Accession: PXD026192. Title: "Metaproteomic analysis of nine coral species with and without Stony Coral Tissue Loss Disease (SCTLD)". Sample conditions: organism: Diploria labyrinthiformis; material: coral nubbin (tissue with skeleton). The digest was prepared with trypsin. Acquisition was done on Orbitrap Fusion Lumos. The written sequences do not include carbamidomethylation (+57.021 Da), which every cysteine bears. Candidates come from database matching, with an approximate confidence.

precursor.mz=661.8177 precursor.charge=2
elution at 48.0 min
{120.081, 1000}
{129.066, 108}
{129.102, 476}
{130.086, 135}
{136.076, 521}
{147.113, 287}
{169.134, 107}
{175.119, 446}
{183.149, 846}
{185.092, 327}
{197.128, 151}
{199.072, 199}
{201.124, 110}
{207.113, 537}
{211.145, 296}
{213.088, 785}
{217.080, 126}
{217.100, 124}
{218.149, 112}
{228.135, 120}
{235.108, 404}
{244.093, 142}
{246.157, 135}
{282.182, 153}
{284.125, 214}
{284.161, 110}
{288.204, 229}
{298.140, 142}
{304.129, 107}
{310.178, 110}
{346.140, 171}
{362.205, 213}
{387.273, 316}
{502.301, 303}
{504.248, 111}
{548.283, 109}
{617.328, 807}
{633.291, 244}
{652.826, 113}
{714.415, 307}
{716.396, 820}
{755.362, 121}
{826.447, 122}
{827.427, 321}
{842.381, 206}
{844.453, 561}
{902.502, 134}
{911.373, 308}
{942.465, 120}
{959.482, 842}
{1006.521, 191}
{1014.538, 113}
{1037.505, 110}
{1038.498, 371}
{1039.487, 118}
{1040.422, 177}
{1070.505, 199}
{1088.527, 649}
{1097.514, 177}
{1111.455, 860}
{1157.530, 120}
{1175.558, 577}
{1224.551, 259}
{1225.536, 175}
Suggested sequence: FSEDQVDDVLR
Posterior probability: 99%
Modifications: none
Mass error: +4.4 ppm
Intensity explained: 46%
Precursor neutral mass: 1321.621 Da
Order not shown by the fragments: none
Marked peaks:
120.081 → immonium F
175.119 → y1+
207.113 → a2+
217.100 → b2-H2O+
228.135 → int. QV
235.108 → b2+
244.093 → int. DQ
288.204 → y2+
346.140 → b3-H2O+
387.273 → y3+
502.301 → y4+
617.328 → y5+
716.396 → y6+
826.447 → y7-H2O+
827.427 → y7-NH3+
844.453 → y7+
959.482 → y8+
1070.505 → y9-H2O+
1088.527 → y9+
1175.558 → y10+